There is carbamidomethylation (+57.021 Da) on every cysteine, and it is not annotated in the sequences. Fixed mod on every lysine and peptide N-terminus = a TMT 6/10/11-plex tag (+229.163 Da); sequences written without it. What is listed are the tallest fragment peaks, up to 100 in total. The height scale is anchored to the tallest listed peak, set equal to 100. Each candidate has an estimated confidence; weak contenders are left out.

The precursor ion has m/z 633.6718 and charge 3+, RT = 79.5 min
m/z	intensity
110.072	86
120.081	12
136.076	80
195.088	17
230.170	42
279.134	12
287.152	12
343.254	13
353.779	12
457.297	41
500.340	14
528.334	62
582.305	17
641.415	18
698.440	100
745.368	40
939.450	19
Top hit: LNALGVYGHYFRPY (0.99)
Precursor error: -5.6 ppm; Intensity explained: 96%; Observed mass: 1897.994 Da; Specificity: one end was not made by the enzyme; Stretches of unproven order: V6-Y7, G8-H9, F11-R12, P13-Y14
Annotated peaks:
110.072 → immonium H
120.081 → immonium F
136.076 → immonium Y
195.088 → int GH
230.170 → whole tag
279.134 → y2
343.254 → b1
457.297 → b2
500.340 → a3
528.334 → b3
582.305 → y4
641.415 → b4
698.440 → b5
745.368 → y5
939.450 → y7

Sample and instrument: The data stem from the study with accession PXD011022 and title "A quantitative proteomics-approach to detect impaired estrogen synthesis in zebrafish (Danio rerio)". Taxonomy: Danio rerio. Conditions of this sample: material: testis; time: 21 days exposure. Digestion protease: trypsin. Mass spectrometer used: Q Exactive.